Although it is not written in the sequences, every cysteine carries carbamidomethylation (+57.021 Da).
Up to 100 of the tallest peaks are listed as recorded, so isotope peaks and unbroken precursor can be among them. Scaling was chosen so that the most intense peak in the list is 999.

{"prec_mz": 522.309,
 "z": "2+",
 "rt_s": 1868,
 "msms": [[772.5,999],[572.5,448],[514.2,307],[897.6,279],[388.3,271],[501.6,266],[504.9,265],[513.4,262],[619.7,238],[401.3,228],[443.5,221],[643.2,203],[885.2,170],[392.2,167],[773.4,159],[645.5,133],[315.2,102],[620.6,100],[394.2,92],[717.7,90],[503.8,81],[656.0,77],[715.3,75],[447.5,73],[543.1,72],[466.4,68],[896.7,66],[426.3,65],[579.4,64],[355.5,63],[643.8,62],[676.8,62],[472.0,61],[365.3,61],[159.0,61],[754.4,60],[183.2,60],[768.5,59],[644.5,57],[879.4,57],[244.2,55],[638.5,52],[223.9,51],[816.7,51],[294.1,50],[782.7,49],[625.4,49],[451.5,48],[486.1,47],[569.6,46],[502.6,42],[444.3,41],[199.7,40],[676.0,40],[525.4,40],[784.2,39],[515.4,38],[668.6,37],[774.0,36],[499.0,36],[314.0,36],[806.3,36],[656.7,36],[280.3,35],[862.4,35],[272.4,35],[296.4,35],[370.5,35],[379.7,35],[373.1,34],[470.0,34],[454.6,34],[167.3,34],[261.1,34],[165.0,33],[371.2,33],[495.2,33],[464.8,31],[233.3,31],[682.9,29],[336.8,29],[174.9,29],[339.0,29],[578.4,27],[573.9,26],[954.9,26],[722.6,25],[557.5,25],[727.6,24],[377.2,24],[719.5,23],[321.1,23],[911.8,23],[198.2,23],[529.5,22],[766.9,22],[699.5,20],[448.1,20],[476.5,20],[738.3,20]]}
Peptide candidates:
* TGIEAALQLK: very high, 99%
Monoisotopic mass: 1042.6023 Da | Share of listed intensity explained: 45% | Backbone bonds with an ion: 7 of 9 | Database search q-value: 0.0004 | Source protein: Electron transfer flavoprotein small subunit (acrB_2, A0A136WBL4) | Location: 40-49 | Neutral mass: 1042.603 Da | Order not shown by the fragments: T1-G2, Q8-L9
Marked peaks: y7 at 772.5, y5 at 572.5, prec-NH3++ at 514.2, b9 at 897.6, y3 at 388.3, y4 at 501.6, prec-H2O++ at 513.4, b4 at 401.3, y8++ at 443.5, y6 at 643.2, y7 isotope at 773.4, a3 at 244.2, y4 isotope at 502.6

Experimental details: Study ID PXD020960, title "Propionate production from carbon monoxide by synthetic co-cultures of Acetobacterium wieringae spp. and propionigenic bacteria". The study's record names Acetobacterium wieringae and Anaerotignum neopropionicum DSM 3847. Experimental condition: strain: Acetobacterium wieringae strain JM + Anaerotignum neopropionicum DSM 3847; material: cell pellet; treatment: carbon monoxide with 20 mM acetate; medium: basal medium with 1 mM formate, 0.1 g/L yeast extract, 20 mM acetate, CO/N2/CO2 (50:30:20) headspace; time: day 15; extract: SDS lysate, in-gel trypsin digest; fraction: gel slice 1. Protein cleavage by trypsin. Note that the data were acquired on LTQ Orbitrap with CID fragmentation. Fragment m/z values are accurate only to about 0.5.